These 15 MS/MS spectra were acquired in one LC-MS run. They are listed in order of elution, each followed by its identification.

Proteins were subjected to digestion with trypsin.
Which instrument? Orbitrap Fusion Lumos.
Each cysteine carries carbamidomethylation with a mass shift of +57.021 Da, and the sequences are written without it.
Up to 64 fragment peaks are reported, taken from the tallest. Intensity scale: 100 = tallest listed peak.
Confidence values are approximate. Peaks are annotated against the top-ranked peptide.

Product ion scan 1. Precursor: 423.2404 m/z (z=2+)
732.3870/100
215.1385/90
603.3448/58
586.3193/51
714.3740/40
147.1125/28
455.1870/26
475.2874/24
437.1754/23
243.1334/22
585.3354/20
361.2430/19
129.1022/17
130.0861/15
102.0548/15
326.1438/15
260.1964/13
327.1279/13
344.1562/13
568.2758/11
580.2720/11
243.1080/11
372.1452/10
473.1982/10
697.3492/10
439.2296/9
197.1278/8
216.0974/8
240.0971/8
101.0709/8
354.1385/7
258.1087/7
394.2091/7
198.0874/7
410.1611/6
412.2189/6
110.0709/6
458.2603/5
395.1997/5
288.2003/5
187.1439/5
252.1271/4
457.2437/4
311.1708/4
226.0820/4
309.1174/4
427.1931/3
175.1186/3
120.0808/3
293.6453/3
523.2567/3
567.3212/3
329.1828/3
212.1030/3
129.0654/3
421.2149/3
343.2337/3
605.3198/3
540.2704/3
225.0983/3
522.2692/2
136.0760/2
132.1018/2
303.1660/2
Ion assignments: y1+ at 147.1125, y2+ at 260.1964, y3+ at 361.2430, y4+ at 475.2874, y5+ at 603.3448, y6+ at 732.3870, b2+ at 243.1334, y1-H2O+ at 129.1022, y1-NH3+ at 130.0861, y3-H2O+ at 343.2337, y4-NH3+ at 458.2603, y5-H2O+ at 585.3354, y5-NH3+ at 586.3193, y6-H2O+ at 714.3740, b5-H2O+ at 568.2758, a2+ at 215.1385, NT-H2O internal at 198.0874, NT internal at 216.0974, EQ-H2O internal at 240.0971, QN internal at 243.1080, EQ internal at 258.1087, NTI-H2O internal at 311.1708, QNT-H2O internal at 326.1438, NTI internal at 329.1828, QNT internal at 344.1562, EQNT internal at 473.1982, Imm-Q at 101.0709, Imm-E at 102.0548
Candidate peptides:
- LEQNTIK 99%
Modified residues: none | Elemental formula: C36H64N10O13 | Monoisotopic mass: 844.4654 Da | Explained intensity: 74%

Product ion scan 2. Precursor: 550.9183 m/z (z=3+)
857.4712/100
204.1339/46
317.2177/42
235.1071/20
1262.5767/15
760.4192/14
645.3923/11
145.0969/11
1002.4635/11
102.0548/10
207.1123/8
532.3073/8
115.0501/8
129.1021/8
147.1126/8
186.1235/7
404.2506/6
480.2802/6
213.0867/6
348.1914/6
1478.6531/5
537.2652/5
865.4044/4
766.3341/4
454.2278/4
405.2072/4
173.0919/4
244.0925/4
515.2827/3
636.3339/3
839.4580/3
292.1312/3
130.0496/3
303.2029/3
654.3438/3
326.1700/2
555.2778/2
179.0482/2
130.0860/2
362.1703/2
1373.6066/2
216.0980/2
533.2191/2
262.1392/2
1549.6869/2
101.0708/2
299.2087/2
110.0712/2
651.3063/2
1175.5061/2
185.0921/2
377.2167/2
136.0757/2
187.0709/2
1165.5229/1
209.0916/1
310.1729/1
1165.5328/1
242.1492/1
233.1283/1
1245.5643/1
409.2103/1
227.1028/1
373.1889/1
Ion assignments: y1+ at 147.1126, y2+ at 262.1392, y4+ at 537.2652, y5+ at 651.3063, y6+ at 766.3341, y7+ at 865.4044, y8+ at 1002.4635, y9+ at 1165.5229, y10+ at 1262.5767, y12+ at 1478.6531, y13+ at 1549.6869, b2+ at 173.0919, y1-H2O+ at 129.1021, y1-NH3+ at 130.0860, y11-H2O+ at 1373.6066, a2+ at 145.0969, Imm-Q at 101.0708, Imm-E at 102.0548, Imm-H at 110.0712, Imm-Y at 136.0757
Candidate peptides:
- TASEPYHVDNFQDK 99%
Modified residues: none | Elemental formula: C72H103N19O26 | Monoisotopic mass: 1649.7322 Da | Explained intensity: 22%

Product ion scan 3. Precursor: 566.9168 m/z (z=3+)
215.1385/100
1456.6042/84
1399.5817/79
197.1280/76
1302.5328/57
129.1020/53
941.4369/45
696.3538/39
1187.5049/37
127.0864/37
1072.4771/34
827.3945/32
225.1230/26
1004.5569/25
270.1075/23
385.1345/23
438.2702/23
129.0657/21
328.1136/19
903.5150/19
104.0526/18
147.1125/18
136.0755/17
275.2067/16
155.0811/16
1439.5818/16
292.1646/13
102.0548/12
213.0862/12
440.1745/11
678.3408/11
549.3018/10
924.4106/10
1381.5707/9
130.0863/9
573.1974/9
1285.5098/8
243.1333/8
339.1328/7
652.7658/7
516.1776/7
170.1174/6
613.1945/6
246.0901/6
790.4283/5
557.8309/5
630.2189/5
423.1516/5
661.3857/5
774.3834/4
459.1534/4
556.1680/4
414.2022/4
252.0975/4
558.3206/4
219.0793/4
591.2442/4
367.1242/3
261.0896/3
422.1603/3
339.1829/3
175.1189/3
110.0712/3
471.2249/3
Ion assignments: y1+ at 147.1125, y2+ at 275.2067, y3+ at 438.2702, y5+ at 696.3538, y6+ at 827.3945, y6++ at 414.2022, y7+ at 941.4369, y7++ at 471.2249, y8+ at 1072.4771, y9+ at 1187.5049, y10+ at 1302.5328, y11+ at 1399.5817, y12+ at 1456.6042, b2+ at 243.1333, y1-H2O+ at 129.1020, y1-NH3+ at 130.0863, y4-H2O+ at 549.3018, y5-H2O+ at 678.3408, y7-NH3+ at 924.4106, y10-NH3+ at 1285.5098, y11-H2O+ at 1381.5707, y12-NH3+ at 1439.5818, b2-H2O+ at 225.1230, a1+ at 102.0548, a2+ at 215.1385, GP-CO internal at 127.0864, GP internal at 155.0811, PD internal at 213.0862, MN internal at 246.0901, ME internal at 261.0896, GPD internal at 270.1075, YK internal at 292.1646, PDD internal at 328.1136, GPDD internal at 385.1345, PDDM internal at 459.1534, PDDMN internal at 573.1974, Imm-M at 104.0526, Imm-Y at 136.0755
Candidate peptides:
- EIGPDDMNMEEYKK 99%
Modified residues: none | Elemental formula: C71H111N17O27S2 | Monoisotopic mass: 1697.7277 Da | Explained intensity: 79%

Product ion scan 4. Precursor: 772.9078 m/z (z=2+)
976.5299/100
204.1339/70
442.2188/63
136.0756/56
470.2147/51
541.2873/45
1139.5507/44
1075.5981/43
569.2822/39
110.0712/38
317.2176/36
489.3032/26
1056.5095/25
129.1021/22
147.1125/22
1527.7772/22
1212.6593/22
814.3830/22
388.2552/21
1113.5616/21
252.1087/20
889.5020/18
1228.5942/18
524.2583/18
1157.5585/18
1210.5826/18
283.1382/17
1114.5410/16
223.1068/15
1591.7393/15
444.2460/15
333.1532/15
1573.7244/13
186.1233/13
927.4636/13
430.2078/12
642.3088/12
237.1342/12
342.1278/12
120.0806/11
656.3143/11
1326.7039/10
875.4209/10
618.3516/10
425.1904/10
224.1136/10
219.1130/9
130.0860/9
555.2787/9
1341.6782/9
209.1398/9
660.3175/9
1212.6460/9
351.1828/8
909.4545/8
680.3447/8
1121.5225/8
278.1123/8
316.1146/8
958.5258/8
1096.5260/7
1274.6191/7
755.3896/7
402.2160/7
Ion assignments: y1+ at 147.1125, y2+ at 204.1339, y3+ at 317.2176, y4+ at 388.2552, y5+ at 489.3032, y9+ at 889.5020, y10+ at 976.5299, y11+ at 1075.5981, y12+ at 1212.6593, y13+ at 1326.7039, b2+ at 219.1130, b3+ at 333.1532, b4+ at 470.2147, b5+ at 569.2822, b6+ at 656.3143, b8+ at 814.3830, b9+ at 927.4636, b10+ at 1056.5095, b11+ at 1157.5585, b12+ at 1228.5942, b13+ at 1341.6782, y1-H2O+ at 129.1021, y1-NH3+ at 130.0860, y2-H2O+ at 186.1233, y10-H2O+ at 958.5258, b9-H2O+ at 909.4545, b11-H2O+ at 1139.5507, b12-H2O+ at 1210.5826, a4+ at 442.2188, a5+ at 541.2873, HV-CO internal at 209.1398, NH-CO internal at 224.1136, HV internal at 237.1342, NH internal at 252.1087, Imm-H at 110.0712, Imm-F at 120.0806
Candidate peptides:
- FANHVSGTLETALGK 99%
Modified residues: none | Elemental formula: C68H109N19O22 | Monoisotopic mass: 1543.7995 Da | Explained intensity: 71%

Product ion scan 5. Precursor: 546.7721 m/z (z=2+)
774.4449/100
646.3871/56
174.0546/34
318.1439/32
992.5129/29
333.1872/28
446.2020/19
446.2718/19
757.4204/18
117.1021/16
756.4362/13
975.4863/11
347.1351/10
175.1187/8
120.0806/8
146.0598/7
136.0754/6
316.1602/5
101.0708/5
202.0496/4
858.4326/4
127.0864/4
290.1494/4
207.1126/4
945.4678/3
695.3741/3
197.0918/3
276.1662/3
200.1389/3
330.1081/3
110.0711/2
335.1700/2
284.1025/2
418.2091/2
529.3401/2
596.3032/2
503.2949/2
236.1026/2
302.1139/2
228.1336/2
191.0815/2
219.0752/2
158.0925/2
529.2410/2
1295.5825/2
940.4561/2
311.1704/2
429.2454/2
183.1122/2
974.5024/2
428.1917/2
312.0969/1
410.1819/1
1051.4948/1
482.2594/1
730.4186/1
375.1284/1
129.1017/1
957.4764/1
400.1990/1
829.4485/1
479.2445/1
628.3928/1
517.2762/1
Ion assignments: y4+ at 482.2594, y5+ at 596.3032, y6+ at 695.3741, y7+ at 858.4326, y8+ at 945.4678, y1-H2O+ at 129.1017, a2+ at 207.1126, Imm-F at 120.0806, Imm-Y at 136.0754
Candidate peptides:
- FSYVNSFTK 90%
Modified residues: none | Elemental formula: C52H73N11O15 | Monoisotopic mass: 1091.5288 Da | Explained intensity: 6%

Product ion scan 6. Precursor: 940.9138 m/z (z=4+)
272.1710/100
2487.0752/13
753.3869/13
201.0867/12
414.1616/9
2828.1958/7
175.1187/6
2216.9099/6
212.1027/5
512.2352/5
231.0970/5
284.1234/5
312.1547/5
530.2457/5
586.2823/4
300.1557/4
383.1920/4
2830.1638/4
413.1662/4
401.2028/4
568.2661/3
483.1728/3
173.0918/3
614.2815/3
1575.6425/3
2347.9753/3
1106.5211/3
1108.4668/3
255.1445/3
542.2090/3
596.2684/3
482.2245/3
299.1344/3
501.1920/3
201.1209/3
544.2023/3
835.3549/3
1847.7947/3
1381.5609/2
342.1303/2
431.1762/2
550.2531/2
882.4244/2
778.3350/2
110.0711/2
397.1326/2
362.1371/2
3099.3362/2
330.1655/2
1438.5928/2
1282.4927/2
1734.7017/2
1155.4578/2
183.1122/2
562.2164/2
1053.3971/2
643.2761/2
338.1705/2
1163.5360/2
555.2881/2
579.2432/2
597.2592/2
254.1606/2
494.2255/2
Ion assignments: y1+ at 175.1187, y2+ at 272.1710, y5+ at 555.2881, y7+ at 753.3869, y8+ at 882.4244, y10+ at 1106.5211, y23+ at 2487.0752, b2+ at 201.0867, b3+ at 300.1557, b4+ at 401.2028, b5+ at 530.2457, y2-H2O+ at 254.1606, y2-NH3+ at 255.1445, b4-H2O+ at 383.1920, b5-H2O+ at 512.2352, b6-H2O+ at 643.2761, b21-NH3++ at 1155.4578, a2+ at 173.0918, PN internal at 212.1027, TE internal at 231.0970, PAD internal at 284.1234, PNS internal at 299.1344, EVT-H2O internal at 312.1547, EVT internal at 330.1655, PED internal at 342.1303, TEM internal at 362.1371, PEDA internal at 413.1662, PNSD internal at 414.1616, PTPAD internal at 482.2245, PNSDS internal at 501.1920, PEDAE internal at 542.2090, PNSDSL internal at 614.2815, Imm-H at 110.0711
Candidate peptides:
- AEVTEMPNSDSLPEDAEVHCDSAAVSHEPTPADPR 90%
Modified residues: only the fixed ones | Elemental formula: C154H238N44O62S2 | Monoisotopic mass: 3759.6265 Da | Explained intensity: 74%

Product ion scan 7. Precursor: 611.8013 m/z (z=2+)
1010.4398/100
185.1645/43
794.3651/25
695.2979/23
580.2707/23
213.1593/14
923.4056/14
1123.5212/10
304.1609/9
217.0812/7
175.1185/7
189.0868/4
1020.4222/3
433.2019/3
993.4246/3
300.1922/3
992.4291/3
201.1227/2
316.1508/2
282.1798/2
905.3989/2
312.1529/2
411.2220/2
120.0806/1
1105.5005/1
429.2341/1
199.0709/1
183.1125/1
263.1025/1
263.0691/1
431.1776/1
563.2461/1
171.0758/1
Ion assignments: y1+ at 175.1185, y2+ at 304.1609, y3+ at 433.2019, y4+ at 580.2707, y5+ at 695.2979, y6+ at 794.3651, y7+ at 923.4056, y8+ at 1010.4398, y9+ at 1123.5212, b2+ at 213.1593, b3+ at 300.1922, b4+ at 429.2341, y4-NH3+ at 563.2461, y7-H2O+ at 905.3989, y8-H2O+ at 992.4291, b3-H2O+ at 282.1798, b4-H2O+ at 411.2220, a2+ at 185.1645, LS-H2O internal at 183.1125, SE-CO internal at 189.0868, SE-H2O internal at 199.0709, LS internal at 201.1227, SE internal at 217.0812, DF internal at 263.1025, SEV internal at 316.1508, SEVD internal at 431.1776, Imm-F at 120.0806, y8-H2O+ M+1 at 993.4246
Candidate peptides:
- VLSEVDFEER 99%
Modified residues: none | Elemental formula: C53H83N13O20 | Monoisotopic mass: 1221.5877 Da | Explained intensity: 97%

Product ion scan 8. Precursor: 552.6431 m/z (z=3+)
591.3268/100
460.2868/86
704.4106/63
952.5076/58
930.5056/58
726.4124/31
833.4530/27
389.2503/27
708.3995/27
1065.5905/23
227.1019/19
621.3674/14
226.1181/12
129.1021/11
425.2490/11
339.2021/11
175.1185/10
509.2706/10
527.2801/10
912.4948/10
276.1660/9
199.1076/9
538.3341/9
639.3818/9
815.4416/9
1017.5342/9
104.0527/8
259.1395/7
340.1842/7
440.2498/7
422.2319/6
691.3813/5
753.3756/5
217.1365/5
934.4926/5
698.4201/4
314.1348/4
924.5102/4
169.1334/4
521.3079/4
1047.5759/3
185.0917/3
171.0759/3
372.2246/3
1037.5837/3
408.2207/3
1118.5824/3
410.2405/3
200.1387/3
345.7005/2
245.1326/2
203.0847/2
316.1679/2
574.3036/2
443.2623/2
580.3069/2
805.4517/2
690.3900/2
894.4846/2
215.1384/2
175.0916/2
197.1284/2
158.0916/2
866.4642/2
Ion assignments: y1+ at 175.1185, y2+ at 276.1660, y3+ at 389.2503, y4+ at 460.2868, y5+ at 591.3268, y6+ at 704.4106, y7+ at 833.4530, y8+ at 930.5056, y9+ at 1017.5342, y9++ at 509.2706, y10+ at 1118.5824, b2+ at 200.1387, b4+ at 425.2490, b5+ at 538.3341, b6+ at 639.3818, b7+ at 726.4124, b9+ at 952.5076, b10+ at 1065.5905, y1-NH3+ at 158.0916, y2-NH3+ at 259.1395, y3-NH3+ at 372.2246, y4-NH3+ at 443.2623, y5-NH3+ at 574.3036, y7-H2O+ at 815.4416, y8-H2O+ at 912.4948, b4-NH3+ at 408.2207, b5-NH3+ at 521.3079, b6-H2O+ at 621.3674, b7-H2O+ at 708.3995, b8-H2O+ at 805.4517, b9-H2O+ at 934.4926, b10-H2O+ at 1047.5759, a7+ at 698.4201, a9+ at 924.5102, SP internal at 185.0917, LT-H2O internal at 197.1284, PE-CO internal at 199.1076, MA internal at 203.0847, LT internal at 215.1384, LM-CO internal at 217.1365, PQ internal at 226.1181, PE internal at 227.1019, LM internal at 245.1326, SPE internal at 314.1348, LMA internal at 316.1679, PQL internal at 339.2021, PEL internal at 340.1842, APQL internal at 410.2405, PQLT internal at 440.2498, PQLTS internal at 527.2801, Imm-M at 104.0527
Candidate peptides:
- KAPQLTSPELMALTR 99%
Modified residues: none | Elemental formula: C72H126N20O22S | Monoisotopic mass: 1654.9076 Da | Explained intensity: 94%

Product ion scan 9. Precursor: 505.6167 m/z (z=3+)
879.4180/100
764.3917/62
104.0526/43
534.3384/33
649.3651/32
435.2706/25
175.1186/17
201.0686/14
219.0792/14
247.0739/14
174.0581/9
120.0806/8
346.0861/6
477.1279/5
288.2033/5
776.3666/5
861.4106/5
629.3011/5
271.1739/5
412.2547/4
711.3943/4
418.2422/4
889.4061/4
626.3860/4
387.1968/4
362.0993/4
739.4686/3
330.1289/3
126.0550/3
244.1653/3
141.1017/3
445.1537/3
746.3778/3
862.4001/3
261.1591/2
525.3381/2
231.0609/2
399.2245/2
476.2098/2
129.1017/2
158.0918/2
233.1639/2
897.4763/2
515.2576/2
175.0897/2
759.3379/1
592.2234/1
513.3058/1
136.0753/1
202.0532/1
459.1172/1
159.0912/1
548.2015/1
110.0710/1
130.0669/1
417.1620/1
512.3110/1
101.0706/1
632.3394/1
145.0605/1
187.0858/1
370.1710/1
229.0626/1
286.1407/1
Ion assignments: y1+ at 175.1186, y3+ at 387.1968, y4+ at 515.2576, y5+ at 629.3011, y6+ at 776.3666, b5+ at 513.3058, b6+ at 626.3860, b7+ at 739.4686, y1-NH3+ at 158.0918, y3-NH3+ at 370.1710, y6-NH3+ at 759.3379, Imm-Q at 101.0706, Imm-F at 120.0806
Candidate peptides:
- KVLGDLIFNQPDR 90%
Modified residues: none | Elemental formula: C68H111N19O20 | Monoisotopic mass: 1513.8253 Da | Explained intensity: 11%

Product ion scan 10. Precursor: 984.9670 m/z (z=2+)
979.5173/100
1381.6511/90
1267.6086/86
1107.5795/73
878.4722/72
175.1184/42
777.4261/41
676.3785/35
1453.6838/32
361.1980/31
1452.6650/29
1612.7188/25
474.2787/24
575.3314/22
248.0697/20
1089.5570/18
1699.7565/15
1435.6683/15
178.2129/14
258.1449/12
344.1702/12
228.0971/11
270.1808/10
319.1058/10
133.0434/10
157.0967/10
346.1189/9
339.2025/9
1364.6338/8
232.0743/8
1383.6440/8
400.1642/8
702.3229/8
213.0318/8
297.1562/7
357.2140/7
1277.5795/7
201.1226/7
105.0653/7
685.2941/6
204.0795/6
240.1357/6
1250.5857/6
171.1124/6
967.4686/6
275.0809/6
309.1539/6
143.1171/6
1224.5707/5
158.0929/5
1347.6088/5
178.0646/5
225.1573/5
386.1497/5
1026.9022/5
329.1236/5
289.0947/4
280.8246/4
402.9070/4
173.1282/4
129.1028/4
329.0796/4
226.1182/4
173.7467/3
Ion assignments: y1+ at 175.1184, y2+ at 361.1980, y3+ at 474.2787, y4+ at 575.3314, y5+ at 676.3785, y6+ at 777.4261, y7+ at 878.4722, y8+ at 979.5173, y9+ at 1107.5795, y10+ at 1267.6086, y11+ at 1381.6511, y13+ at 1612.7188, y14+ at 1699.7565, b2+ at 157.0967, b3+ at 270.1808, b4+ at 357.2140, b7+ at 702.3229, y1-NH3+ at 158.0929, y2-NH3+ at 344.1702, y9-H2O+ at 1089.5570, y10-NH3+ at 1250.5857, y11-NH3+ at 1364.6338, y12-NH3+ at 1435.6683, b4-H2O+ at 339.2025, b7-NH3+ at 685.2941, a2+ at 129.1028, GL-CO internal at 143.1171, GL internal at 171.1124, LS-CO internal at 173.1282, LS internal at 201.1226, CA-CO internal at 204.0795, CA internal at 232.0743, GLS-H2O internal at 240.1357, SC internal at 248.0697, GLS internal at 258.1449, NC internal at 275.0809, CQ internal at 289.0947, SCA internal at 319.1058, CAN internal at 346.1189, Imm-C(cam) at 133.0434
Candidate peptides:
- VGLSCANCQTTTTTLWR 99%
Modified residues: only the fixed ones | Elemental formula: C81H133N25O28S2 | Monoisotopic mass: 1967.9193 Da | Explained intensity: 82%

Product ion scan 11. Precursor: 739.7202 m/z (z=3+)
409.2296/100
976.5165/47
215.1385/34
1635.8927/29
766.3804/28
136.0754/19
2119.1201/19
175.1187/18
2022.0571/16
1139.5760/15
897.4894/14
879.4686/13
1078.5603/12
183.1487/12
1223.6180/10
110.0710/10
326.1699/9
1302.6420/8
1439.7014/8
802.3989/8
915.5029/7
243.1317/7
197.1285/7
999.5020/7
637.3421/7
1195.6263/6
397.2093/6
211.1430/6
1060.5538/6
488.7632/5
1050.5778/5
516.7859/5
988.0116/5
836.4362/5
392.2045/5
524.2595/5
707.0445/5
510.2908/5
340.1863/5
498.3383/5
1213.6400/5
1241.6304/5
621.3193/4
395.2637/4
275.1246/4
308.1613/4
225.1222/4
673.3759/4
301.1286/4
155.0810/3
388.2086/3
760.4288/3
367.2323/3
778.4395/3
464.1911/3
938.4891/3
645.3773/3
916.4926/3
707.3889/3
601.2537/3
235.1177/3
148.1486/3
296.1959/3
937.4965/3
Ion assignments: y1+ at 175.1187, y3+ at 409.2296, y4+ at 524.2595, y5+ at 637.3421, y6+ at 766.3804, y7+ at 879.4686, y8+ at 976.5165, y8++ at 488.7632, y9+ at 1139.5760, y10+ at 1302.6420, y11+ at 1439.7014, y15++ at 937.4965, y16++ at 988.0116, b2+ at 243.1317, b7+ at 778.4395, b8+ at 915.5029, b9+ at 1078.5603, b10+ at 1241.6304, b10++ at 621.3193, y3-NH3+ at 392.2045, b2-H2O+ at 225.1222, b3-H2O+ at 326.1699, b4-H2O+ at 397.2093, b5-H2O+ at 510.2908, b7-H2O+ at 760.4288, b8-H2O+ at 897.4894, b9-H2O+ at 1060.5538, b10-H2O+ at 1223.6180, a2+ at 215.1385, a9+ at 1050.5778, a10+ at 1213.6400, PI-CO internal at 183.1487, PI internal at 211.1430, PH internal at 235.1177, HH internal at 275.1246, HY internal at 301.1286, PIE internal at 340.1863, LHH internal at 388.2086, HYY internal at 464.1911, HHYY internal at 601.2537, Imm-H at 110.0710, Imm-Y at 136.0754
Candidate peptides:
- ELTALLHHYYPIEIDPHR 99%
Modified residues: none | Elemental formula: C103H153N27O28 | Monoisotopic mass: 2216.1378 Da | Explained intensity: 77%

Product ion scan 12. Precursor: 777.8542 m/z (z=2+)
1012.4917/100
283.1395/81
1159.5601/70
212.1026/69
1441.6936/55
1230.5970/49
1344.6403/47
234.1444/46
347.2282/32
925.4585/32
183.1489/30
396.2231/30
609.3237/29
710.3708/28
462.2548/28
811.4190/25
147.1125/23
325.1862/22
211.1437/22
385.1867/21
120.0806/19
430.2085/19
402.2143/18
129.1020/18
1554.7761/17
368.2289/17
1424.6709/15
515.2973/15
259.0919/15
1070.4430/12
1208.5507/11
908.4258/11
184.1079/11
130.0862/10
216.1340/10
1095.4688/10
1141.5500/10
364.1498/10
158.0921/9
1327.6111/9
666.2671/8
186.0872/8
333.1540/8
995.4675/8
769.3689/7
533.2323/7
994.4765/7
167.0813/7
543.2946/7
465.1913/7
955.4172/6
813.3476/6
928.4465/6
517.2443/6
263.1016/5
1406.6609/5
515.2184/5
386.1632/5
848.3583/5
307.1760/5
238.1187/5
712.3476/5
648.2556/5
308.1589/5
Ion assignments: y1+ at 147.1125, y8+ at 955.4172, y9+ at 1070.4430, b2+ at 259.0919, y1-H2O+ at 129.1020, y1-NH3+ at 130.0862, Imm-F at 120.0806
Candidate peptides:
- EELLDDATNMEFK 90%
Modified residues: none | Elemental formula: C66H103N15O26S | Monoisotopic mass: 1553.6919 Da | Explained intensity: 8%

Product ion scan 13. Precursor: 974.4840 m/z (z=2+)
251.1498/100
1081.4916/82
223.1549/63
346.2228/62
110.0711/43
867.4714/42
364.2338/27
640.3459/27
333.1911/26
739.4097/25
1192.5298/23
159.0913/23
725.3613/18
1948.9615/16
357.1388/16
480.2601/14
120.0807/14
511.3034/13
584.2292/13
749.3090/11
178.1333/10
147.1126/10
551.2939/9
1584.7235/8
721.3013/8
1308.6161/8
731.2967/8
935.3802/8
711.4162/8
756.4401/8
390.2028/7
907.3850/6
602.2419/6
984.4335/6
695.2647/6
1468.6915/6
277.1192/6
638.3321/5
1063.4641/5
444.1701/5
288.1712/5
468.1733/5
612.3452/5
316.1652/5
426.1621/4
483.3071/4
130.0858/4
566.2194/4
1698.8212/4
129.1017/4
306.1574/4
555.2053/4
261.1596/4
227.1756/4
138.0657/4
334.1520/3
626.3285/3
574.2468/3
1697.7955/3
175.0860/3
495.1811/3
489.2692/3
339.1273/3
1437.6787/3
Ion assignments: y1+ at 147.1126, y2+ at 333.1911, y3+ at 480.2601, y4+ at 551.2939, y5+ at 638.3321, y6+ at 725.3613, y9+ at 984.4335, y10+ at 1081.4916, y12+ at 1308.6161, y13+ at 1437.6787, y14+ at 1584.7235, y15+ at 1697.7955, b2+ at 251.1498, b3+ at 364.2338, b4+ at 511.3034, b5+ at 640.3459, b6+ at 739.4097, b7+ at 867.4714, b14+ at 1468.6915, y1-H2O+ at 129.1017, y1-NH3+ at 130.0858, y2-NH3+ at 316.1652, y10-H2O+ at 1063.4641, y11-NH3+ at 1192.5298, b3-H2O+ at 346.2228, a2+ at 223.1549, a4+ at 483.3071, a5+ at 612.3452, a6+ at 711.4162, LL internal at 227.1756, LF internal at 261.1596, FE internal at 277.1192, FW-CO internal at 306.1574, FW internal at 334.1520, PGSD internal at 357.1388, LFE internal at 390.2028, PGSDS internal at 444.1701, LFEV internal at 489.2692, Imm-H at 110.0711, Imm-F at 120.0807, Imm-W at 159.0913
Candidate peptides:
- HLLFEVQPGSDSSAFWK 99%
Modified residues: none | Elemental formula: C91H130N22O26 | Monoisotopic mass: 1946.9527 Da | Explained intensity: 84%

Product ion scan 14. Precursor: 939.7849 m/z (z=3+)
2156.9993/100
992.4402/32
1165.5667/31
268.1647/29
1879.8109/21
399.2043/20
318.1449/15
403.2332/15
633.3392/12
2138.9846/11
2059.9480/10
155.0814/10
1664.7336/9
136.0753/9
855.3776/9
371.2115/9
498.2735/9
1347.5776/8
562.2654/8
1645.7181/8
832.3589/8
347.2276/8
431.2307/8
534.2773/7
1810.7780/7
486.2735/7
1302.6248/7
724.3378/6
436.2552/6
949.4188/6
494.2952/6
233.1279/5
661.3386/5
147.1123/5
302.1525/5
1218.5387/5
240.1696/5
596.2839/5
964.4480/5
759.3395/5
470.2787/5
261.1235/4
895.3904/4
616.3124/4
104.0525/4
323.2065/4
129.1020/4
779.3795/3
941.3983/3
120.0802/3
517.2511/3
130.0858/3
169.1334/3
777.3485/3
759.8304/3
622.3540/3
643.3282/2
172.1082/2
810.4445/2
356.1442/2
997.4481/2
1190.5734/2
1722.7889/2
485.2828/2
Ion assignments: y1+ at 147.1123, y3+ at 347.2276, y4+ at 494.2952, y5+ at 622.3540, y7+ at 810.4445, y10+ at 1165.5667, y11+ at 1302.6248, y17+ at 2059.9480, y18+ at 2156.9993, b2+ at 261.1235, b3+ at 318.1449, b4+ at 431.2307, b5+ at 562.2654, b6+ at 661.3386, y1-H2O+ at 129.1020, y1-NH3+ at 130.0858, y18-H2O+ at 2138.9846, b6-H2O+ at 643.3282, a2+ at 233.1279, a4+ at 403.2332, a6+ at 633.3392, PG internal at 155.0814, PGL internal at 268.1647, GLM internal at 302.1525, PEE internal at 356.1442, PGLM internal at 399.2043, PPLQ internal at 436.2552, PGLMV internal at 498.2735, PPLQC internal at 596.2839, PPLQCQ internal at 724.3378, Imm-M at 104.0525, Imm-F at 120.0802, Imm-Y at 136.0753
Candidate peptides:
- YPGLMVPPLQCQMHPEESTQFSIK 99%
Modified residues: only the fixed ones | Elemental formula: C125H193N31O37S3 | Monoisotopic mass: 2816.3336 Da | Explained intensity: 66%

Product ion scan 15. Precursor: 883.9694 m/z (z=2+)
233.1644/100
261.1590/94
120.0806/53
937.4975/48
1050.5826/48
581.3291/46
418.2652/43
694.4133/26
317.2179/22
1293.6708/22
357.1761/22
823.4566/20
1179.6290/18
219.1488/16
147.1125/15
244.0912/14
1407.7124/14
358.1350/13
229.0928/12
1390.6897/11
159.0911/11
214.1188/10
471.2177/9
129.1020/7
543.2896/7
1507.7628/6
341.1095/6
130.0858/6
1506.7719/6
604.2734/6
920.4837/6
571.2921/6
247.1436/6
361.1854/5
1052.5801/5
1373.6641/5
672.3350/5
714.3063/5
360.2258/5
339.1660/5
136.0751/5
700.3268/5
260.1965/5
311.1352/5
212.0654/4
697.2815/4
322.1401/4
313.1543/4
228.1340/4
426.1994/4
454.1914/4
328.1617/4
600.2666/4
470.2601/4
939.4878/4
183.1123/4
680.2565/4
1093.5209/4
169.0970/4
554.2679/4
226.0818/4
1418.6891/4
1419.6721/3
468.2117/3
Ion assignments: y1+ at 147.1125, y2+ at 260.1965, y3+ at 317.2179, y4+ at 418.2652, y5+ at 581.3291, y6+ at 694.4133, y7+ at 823.4566, y8+ at 937.4975, y9+ at 1050.5826, y10+ at 1179.6290, y11+ at 1293.6708, y12+ at 1407.7124, y13+ at 1506.7719, b2+ at 261.1590, b3+ at 360.2258, y1-H2O+ at 129.1020, y1-NH3+ at 130.0858, y12-NH3+ at 1390.6897, b5-NH3+ at 571.2921, b6-NH3+ at 700.3268, a2+ at 233.1644, VN internal at 214.1188, FV-CO internal at 219.1488, NE-H2O internal at 226.0818, LN internal at 228.1340, NN internal at 229.0928, NE internal at 244.0912, FV internal at 247.1436, YTG internal at 322.1401, VNN internal at 328.1617, NEL-H2O internal at 339.1660, NEL internal at 357.1761, NNE internal at 358.1350, FVN internal at 361.1854, LNEL internal at 470.2601, NNEL internal at 471.2177, Imm-F at 120.0806, Imm-Y at 136.0751, y13+ M+1 at 1507.7628
Candidate peptides:
- IFVNNELNELYTGLK 99%
Modified residues: none | Elemental formula: C81H127N19O25 | Monoisotopic mass: 1765.9251 Da | Explained intensity: 87%